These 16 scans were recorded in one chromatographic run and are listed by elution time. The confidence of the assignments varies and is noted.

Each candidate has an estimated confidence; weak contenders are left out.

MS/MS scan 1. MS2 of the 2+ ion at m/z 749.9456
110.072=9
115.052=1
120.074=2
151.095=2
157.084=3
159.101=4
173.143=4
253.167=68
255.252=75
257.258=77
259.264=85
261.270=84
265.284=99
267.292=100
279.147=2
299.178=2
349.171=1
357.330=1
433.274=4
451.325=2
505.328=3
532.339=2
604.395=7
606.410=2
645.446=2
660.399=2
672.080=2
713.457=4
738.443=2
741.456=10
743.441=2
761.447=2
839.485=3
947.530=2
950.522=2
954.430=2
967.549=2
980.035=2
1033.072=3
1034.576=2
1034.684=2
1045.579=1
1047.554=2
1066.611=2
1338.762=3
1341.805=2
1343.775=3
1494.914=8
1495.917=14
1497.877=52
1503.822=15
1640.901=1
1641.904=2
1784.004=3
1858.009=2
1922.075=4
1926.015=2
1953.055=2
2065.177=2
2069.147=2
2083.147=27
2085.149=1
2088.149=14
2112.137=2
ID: (+304.21)-QVQTWTK(+304.21) (fairly high)
Explained peaks: 451.325 (y1), 738.443 (y3), 839.485 (y4), 967.549 (y5), 1066.611 (y6), 433.274 (b1), 532.339 (b2), 660.399 (b3), 761.447 (b4), 947.530 (b5), 950.522 (y5-NH3), 743.441 (b4-H2O)

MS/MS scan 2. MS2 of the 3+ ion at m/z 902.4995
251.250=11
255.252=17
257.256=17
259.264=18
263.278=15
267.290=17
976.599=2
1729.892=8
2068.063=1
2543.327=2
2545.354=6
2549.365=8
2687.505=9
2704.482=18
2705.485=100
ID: (+304.21)-SC(+57.02)FQQNNNK(+304.21)PEISVK(+304.21) (low)
Explained peaks: 976.599 (y6), 1729.892 (b9), 2705.485 (precursor)

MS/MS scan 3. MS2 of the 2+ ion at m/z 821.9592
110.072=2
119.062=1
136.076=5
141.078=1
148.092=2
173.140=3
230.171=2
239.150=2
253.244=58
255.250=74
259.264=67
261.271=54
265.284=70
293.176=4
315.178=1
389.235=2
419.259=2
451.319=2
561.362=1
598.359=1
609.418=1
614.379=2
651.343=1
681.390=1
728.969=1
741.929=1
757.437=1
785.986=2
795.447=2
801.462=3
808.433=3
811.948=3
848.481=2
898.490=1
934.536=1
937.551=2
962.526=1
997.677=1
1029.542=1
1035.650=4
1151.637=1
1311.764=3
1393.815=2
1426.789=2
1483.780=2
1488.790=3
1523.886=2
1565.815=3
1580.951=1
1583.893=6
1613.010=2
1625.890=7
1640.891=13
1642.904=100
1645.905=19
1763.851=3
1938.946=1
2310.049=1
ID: (+304.21)-NVYNSFYK(+304.21) (fairly high)
Explained peaks: 451.319 (y1), 614.379 (y2), 848.481 (y4), 962.526 (y5), 419.259 (b1), 681.390 (b3), 795.447 (b4), 1029.542 (b6), 1642.904 (precursor), 136.076 (Imm-Y)

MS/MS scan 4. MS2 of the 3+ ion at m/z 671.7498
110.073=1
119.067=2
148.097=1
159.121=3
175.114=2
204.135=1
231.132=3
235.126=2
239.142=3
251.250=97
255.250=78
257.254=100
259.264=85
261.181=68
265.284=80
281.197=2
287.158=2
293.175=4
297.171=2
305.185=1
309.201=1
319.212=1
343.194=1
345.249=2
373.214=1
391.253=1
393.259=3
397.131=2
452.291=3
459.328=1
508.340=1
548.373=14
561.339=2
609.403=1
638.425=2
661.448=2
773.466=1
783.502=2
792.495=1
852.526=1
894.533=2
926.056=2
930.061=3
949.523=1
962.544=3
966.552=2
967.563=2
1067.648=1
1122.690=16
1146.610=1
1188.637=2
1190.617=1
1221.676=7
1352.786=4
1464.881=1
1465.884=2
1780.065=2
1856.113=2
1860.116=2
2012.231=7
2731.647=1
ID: (+304.21)-GK(+304.21)GGVDVMLPK(+304.21) (fairly high)
Explained peaks: 548.373 (y2), 661.448 (y3), 792.495 (y4), 1122.690 (b6), 1352.786 (b8), 1465.884 (b9), 773.466 (b10-NH3 2+)

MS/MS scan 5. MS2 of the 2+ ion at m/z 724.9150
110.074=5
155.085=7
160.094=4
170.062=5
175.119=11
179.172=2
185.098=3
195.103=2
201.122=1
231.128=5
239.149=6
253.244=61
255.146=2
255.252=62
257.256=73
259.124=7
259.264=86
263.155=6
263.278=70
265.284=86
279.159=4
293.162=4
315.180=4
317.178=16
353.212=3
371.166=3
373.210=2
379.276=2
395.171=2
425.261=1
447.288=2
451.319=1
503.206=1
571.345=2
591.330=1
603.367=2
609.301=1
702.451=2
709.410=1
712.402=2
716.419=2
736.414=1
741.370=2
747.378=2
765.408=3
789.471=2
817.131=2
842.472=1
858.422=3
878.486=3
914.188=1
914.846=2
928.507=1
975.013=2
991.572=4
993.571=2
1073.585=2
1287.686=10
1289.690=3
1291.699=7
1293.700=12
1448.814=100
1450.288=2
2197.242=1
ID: (+304.21)-AASGSSLLWPR (fairly high)
Explained peaks: 175.119 (y1), 571.345 (y4), 1073.585 (y10), 447.288 (b2), 765.408 (b6), 878.486 (b7), 991.572 (b8), 255.146 (y2-NH3), 1448.814 (precursor)

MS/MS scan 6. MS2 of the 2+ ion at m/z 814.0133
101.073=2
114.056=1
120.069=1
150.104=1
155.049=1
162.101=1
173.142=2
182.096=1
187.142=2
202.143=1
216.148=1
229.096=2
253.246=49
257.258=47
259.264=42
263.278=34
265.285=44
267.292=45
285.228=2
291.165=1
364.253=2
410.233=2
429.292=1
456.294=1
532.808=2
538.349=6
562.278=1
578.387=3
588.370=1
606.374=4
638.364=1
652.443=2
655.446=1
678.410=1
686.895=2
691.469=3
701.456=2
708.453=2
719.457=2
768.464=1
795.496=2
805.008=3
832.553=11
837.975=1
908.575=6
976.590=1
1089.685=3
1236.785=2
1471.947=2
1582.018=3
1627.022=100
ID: (+304.21)-STIIISGISK(+304.21) (fairly high)
Explained peaks: 538.349 (y2), 708.453 (y4), 795.496 (y5), 908.575 (y6), 606.374 (b3), 719.457 (b4), 832.553 (b5), 976.590 (b7), 1089.685 (b8), 588.370 (b3-H2O), 701.456 (b4-H2O), 364.253 (a1), 578.387 (a3), 805.008 (precursor-H2O 2+), 1627.022 (precursor)

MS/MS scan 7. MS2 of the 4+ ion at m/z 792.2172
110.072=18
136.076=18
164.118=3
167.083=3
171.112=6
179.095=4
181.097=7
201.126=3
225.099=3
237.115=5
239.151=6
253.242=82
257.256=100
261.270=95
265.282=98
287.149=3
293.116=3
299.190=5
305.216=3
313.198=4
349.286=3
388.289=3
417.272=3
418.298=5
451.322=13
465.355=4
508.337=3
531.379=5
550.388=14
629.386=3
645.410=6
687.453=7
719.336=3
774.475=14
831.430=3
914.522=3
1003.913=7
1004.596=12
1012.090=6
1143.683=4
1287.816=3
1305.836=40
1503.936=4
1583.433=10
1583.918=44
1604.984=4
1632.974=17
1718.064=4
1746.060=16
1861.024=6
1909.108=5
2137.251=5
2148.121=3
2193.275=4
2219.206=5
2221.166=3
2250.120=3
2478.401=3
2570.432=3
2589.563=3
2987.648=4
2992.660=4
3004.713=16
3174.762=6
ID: (+304.21)-IINEVK(+304.21)PTEIYNLGAQSHVK(+304.21) (high)
Explained peaks: 451.322 (y1), 550.388 (y2), 687.453 (y3), 1143.683 (y8), 1861.024 (y14), 418.298 (b1), 531.379 (b2), 774.475 (b4), 1305.836 (b6), 1503.936 (b8), 1632.974 (b9), 1746.060 (b10), 1909.108 (b11), 1012.090 (b12 2+), 2193.275 (b14), 1287.816 (b6-H2O), 1604.984 (a9), 1718.064 (a10), 1583.433 (precursor 2+), 110.072 (Imm-H), 136.076 (Imm-Y), 305.216 (intact tag)

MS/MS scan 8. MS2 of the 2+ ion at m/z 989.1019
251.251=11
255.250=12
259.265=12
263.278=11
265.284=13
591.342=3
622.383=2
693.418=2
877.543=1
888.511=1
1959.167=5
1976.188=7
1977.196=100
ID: (+304.21)-QASPSIVIALAGNK(+304.21) (fairly high)
Explained peaks: 622.383 (y3), 693.418 (y4), 877.543 (y6), 591.342 (b3), 888.511 (b6), 1977.196 (precursor)

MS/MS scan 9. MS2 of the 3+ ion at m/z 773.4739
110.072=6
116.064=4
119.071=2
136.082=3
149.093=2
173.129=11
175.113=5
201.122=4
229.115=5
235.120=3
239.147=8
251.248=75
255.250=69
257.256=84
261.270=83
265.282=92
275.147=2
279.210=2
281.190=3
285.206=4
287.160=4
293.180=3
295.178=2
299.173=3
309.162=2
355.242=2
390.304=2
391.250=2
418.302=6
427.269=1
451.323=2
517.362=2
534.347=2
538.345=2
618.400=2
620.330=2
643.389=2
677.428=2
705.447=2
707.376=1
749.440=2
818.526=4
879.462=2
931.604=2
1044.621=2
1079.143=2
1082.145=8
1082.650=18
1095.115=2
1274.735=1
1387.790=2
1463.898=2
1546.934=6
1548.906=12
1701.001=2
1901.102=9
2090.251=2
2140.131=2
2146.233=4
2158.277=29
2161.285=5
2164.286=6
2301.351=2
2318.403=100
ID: (+304.21)-ISLSILQQQLGRPEK(+304.21) (fairly high)
Explained peaks: 451.323 (y1), 677.428 (y3), 1387.790 (y9), 1701.001 (y12), 1901.102 (y14), 418.302 (b1), 705.447 (b4), 818.526 (b5), 931.604 (b6), 390.304 (a1), 2318.403 (precursor)

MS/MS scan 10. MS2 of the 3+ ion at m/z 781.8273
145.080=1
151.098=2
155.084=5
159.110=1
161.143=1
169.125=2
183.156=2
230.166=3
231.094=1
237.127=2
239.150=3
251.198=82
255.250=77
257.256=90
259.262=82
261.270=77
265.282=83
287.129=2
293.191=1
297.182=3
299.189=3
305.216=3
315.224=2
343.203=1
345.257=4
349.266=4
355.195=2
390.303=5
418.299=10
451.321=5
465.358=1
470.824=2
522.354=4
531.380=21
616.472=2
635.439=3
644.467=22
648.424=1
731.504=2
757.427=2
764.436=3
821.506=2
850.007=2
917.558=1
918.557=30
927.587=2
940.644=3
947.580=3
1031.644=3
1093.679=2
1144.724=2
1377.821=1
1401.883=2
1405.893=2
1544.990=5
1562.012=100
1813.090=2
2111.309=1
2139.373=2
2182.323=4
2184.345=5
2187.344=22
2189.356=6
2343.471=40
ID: (+304.21)-LLLSSETLIEGK(+304.21)K(+304.21) (fairly high)
Explained peaks: 451.321 (y1), 940.644 (y3), 470.824 (y3 2+), 648.424 (y6 2+), 1813.090 (y11), 418.299 (b1), 531.380 (b2), 644.467 (b3), 731.504 (b4), 947.580 (b6), 390.303 (a1), 616.472 (a3), 2343.471 (precursor), 305.216 (intact tag)

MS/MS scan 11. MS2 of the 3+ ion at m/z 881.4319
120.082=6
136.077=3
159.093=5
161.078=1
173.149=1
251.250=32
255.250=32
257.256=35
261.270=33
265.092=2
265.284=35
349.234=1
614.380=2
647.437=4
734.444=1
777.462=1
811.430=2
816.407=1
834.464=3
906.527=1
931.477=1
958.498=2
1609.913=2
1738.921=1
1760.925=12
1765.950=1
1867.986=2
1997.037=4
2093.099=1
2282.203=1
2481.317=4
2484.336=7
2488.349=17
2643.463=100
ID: (+304.21)-AAYSNFWC(+57.02)GMTSQGYYK(+304.21) (fairly high)
Explained peaks: 614.380 (y2), 777.462 (y3), 834.464 (y4), 811.430 (b5), 958.498 (b6), 120.082 (Imm-F), 136.077 (Imm-Y), 159.093 (Imm-W)

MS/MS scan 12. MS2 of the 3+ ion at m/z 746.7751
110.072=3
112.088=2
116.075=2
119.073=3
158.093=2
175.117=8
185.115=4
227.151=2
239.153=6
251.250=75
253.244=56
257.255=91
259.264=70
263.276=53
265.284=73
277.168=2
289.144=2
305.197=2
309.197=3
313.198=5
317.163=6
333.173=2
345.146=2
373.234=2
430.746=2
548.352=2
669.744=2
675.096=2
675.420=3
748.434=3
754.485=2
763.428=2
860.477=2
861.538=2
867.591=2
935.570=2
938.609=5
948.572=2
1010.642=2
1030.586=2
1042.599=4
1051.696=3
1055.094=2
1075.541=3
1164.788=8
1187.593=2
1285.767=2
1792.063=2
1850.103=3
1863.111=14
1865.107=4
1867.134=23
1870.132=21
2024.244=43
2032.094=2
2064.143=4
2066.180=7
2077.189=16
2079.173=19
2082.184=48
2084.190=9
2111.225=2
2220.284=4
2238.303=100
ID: (+42.01)-GDPSK(+304.21)QDILAIFK(+304.21)R (fairly high)
Explained peaks: 175.117 (y1), 754.485 (y3), 938.609 (y5), 1051.696 (y6), 1164.788 (y7), 2024.244 (y12), 675.420 (y12 3+), 158.093 (y1-NH3), 2238.303 (precursor), 112.088 (Imm-R-NH3)

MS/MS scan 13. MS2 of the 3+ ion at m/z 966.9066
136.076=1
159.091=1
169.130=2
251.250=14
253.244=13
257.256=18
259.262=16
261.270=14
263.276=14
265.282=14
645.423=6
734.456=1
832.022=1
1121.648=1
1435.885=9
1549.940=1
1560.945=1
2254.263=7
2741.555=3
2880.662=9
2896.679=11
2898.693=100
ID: (+304.21)-SPVASIVYDLNPNFK(+304.21)PPK(+304.21) (fairly high)
Explained peaks: 645.423 (y3), 1435.885 (y7), 1549.940 (y8), 1121.648 (b8), 2254.263 (b15), 2898.693 (precursor), 136.076 (Imm-Y)

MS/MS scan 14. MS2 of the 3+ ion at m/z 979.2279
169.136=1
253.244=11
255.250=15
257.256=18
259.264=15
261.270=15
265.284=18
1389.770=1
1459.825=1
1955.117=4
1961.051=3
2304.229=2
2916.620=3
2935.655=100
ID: (+304.21)-ITLPVDFVTADK(+304.21)FDENAK(+304.21) (low)
Explained peaks: 1459.825 (y7), 2304.229 (y15), 2935.655 (precursor)

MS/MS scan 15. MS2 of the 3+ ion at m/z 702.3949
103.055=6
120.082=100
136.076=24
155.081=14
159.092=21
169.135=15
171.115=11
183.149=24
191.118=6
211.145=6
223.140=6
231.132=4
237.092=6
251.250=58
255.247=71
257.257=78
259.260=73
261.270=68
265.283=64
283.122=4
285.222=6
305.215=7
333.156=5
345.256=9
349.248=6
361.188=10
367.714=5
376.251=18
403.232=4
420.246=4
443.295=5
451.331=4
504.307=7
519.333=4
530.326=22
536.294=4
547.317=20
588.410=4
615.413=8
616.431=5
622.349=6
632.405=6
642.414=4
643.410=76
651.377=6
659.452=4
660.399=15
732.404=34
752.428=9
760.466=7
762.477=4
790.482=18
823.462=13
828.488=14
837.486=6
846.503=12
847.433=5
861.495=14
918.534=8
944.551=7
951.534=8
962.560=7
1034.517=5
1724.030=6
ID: (+304.21)-NQIVSLLWDPVTPYR (fairly high)
Explained peaks: 732.404 (y6), 847.433 (y7), 547.317 (b2), 660.399 (b3), 846.503 (b5), 828.488 (b5-H2O), 632.405 (a3), 136.076 (Imm-Y), 159.092 (Imm-W), 305.215 (intact tag)

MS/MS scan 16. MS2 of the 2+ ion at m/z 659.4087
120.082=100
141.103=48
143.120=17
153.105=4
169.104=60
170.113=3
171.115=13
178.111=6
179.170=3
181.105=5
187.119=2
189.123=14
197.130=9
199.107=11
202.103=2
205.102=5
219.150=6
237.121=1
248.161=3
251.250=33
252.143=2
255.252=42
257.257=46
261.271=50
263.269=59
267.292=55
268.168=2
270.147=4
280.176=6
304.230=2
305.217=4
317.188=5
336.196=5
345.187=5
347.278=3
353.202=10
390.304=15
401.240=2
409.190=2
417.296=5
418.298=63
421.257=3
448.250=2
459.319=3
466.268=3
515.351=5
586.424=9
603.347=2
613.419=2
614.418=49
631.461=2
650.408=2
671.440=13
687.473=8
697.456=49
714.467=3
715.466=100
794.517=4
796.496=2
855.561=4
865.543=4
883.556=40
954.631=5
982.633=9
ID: (+304.21)-LPVTPAVFGL (high)
Explained peaks: 189.123 (y2), 603.347 (y6), 418.298 (b1), 515.351 (b2), 614.418 (b3), 715.466 (b4), 883.556 (b6), 982.633 (b7), 697.456 (b4-H2O), 865.543 (b6-H2O), 390.304 (a1), 586.424 (a3), 687.473 (a4), 855.561 (a6), 954.631 (a7), 650.408 (precursor-H2O 2+), 197.130 (internal PV), 199.107 (internal TP), 270.147 (internal TPA), 466.268 (internal PVTPA), 120.082 (Imm-F)

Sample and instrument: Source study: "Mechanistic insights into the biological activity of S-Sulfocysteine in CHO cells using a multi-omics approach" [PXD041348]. Sampled organism(s): Cricetulus griseus. Cleavage enzyme: trypsin. The data come from timsTOF Pro.